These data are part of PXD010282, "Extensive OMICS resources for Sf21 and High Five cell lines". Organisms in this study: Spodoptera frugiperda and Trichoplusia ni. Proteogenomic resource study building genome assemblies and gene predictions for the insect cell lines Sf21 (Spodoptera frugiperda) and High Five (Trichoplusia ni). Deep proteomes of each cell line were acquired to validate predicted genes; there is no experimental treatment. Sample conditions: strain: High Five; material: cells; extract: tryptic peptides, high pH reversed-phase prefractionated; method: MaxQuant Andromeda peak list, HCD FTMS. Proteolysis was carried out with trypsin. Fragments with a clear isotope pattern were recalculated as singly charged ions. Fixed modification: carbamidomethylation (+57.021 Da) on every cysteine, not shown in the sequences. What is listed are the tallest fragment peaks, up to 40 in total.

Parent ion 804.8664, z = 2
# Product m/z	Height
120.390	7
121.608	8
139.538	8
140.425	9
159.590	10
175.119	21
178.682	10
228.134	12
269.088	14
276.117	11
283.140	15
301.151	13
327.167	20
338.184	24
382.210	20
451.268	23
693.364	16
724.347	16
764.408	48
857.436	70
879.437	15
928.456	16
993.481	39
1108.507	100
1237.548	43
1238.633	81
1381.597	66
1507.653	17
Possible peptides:
1. LNGSEDNDANQLYR - 99%
Modified residues: none
Chemical formula: C65H101N21O27
Calculated mass: 1607.7176 Da
Error: +0.4 ppm
Intensity explained: 54%
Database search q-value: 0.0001
Taxon: Trichoplusia ni
Order taken from the database: L1-N2, G3-S4, N10-Q11
Peaks accounted for:
| m/z | ion |
|---|---|
| 1108.507 | y_9 |
| 1381.597 | y_12 |
| 764.408 | y_6 |
| 1237.548 | y_10 |
| 993.481 | y_8 |
| 338.184 | y_2 |
| 451.268 | y_3 |
| 175.119 | y_1 |
| 693.364 | y_5 |
| 879.437 | y_7 |
| 228.134 | b_2 |